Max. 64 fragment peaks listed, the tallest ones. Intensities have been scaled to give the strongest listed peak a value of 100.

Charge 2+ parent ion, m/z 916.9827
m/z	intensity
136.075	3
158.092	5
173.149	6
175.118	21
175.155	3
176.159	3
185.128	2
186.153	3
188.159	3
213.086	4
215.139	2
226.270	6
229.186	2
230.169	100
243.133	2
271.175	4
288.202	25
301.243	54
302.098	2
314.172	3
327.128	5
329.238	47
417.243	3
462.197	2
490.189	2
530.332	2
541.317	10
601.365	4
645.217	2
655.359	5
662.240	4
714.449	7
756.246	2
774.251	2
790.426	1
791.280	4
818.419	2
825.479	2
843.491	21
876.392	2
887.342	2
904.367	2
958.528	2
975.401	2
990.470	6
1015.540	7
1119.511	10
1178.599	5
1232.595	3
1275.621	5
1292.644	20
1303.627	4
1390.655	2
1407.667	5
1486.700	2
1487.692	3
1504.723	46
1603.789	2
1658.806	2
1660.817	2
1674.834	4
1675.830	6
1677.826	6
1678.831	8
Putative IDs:
#1 (+229.16)-VPDNYGDEIAIELR (high)
PTMs: a TMT 6/10/11-plex tag on the N-terminus
Elemental formula: C78[13C]4H130N19[15N]O27
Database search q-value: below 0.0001
Neutral mass: 1831.951 Da
Peaks accounted for:
136.075	3	immonium Y
158.092	5	y1-NH3
173.149	6	n/a
175.118	21	y1
175.155	3	n/a
176.159	3	n/a
185.128	2	internal IA
186.153	3	n/a
188.159	3	n/a
213.086	4	internal PD
215.139	2	internal EI-CO
226.270	6	n/a
229.186	2	n/a
230.169	100	cleaved tag
243.133	2	internal EI
271.175	4	y2-NH3
288.202	25	y2
301.243	54	a1
302.098	2	internal GDE
314.172	3	internal EIA
327.128	5	internal PDN
329.238	47	b1
417.243	3	y3
462.197	2	n/a
490.189	2	internal PDNY
530.332	2	y4
541.317	10	b3
601.365	4	y5
645.217	2	n/a
655.359	5	b4
662.240	4	internal PDNYGD
714.449	7	y6
756.246	2	n/a
774.251	2	n/a
790.426	1	a5
791.280	4	n/a
818.419	2	b5
825.479	2	y7-H2O
843.491	21	y7
876.392	2	n/a
887.342	2	n/a
904.367	2	n/a
958.528	2	n/a
975.401	2	n/a
990.470	6	b7
1015.540	7	y9
1119.511	10	b8
1178.599	5	y10
1232.595	3	b9
1275.621	5	y11-NH3
1292.644	20	y11
1303.627	4	b10
1390.655	2	y12-NH3
1407.667	5	y12
1486.700	2	y13-H2O
1487.692	3	y13-NH3
1504.723	46	y13
1603.789	2	n/a
1658.806	2	n/a
1660.817	2	n/a
1674.834	4	n/a
1675.830	6	n/a
1677.826	6	n/a
1678.831	8	n/a

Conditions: Organism: Homo sapiens. Sample conditions: strain: SaOS-2; material: osteosarcoma cells; tmt mix: MST4 overexpression and empty vector control, three replicates each. Digested with trypsin. The peptide ions were fragmented by HCD; the mass spectrometer was Orbitrap Fusion.